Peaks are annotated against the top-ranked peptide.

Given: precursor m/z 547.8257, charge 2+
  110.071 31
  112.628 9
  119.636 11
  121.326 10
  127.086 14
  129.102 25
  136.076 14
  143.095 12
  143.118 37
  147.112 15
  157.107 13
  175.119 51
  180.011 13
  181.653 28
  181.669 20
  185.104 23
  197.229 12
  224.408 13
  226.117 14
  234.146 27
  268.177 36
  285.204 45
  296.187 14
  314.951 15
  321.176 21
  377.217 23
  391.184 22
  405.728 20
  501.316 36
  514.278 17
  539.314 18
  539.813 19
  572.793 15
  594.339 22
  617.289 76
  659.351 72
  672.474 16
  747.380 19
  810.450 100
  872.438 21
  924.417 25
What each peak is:
mz,ion
175.119,y1+ +R
501.316,y5+
810.450,y8+ +PPD
405.728,y8++
285.204,b2+ +KR
594.339,b5+ +PPD
268.177,b2-NH3+
539.314,precursor-NH3++
539.813,precursor-NH3++ isotope
Proposed peptide: KRPPDLAAAR (confidence 90%)
Formula: C47H83N17O13
Calculated monoisotopic mass: 1093.6356 Da
Precursor mass error: +1.1 ppm
Bond coverage: 3 of 9
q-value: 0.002
Protein match: ESX-3 secretion system protein EccA3 (eccA3, P9WPI3)
Position in protein: 56-65
Organism: Mycobacterium tuberculosis
Order not fixed by the main ion series: K1-R2, P3-D5, L6-A9

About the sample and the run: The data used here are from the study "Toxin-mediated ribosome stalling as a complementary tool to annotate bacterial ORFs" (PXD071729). The material is from Mycobacterium tuberculosis H37Rv. The proteins were cleaved with trypsin. Note that the instrument was Orbitrap Eclipse.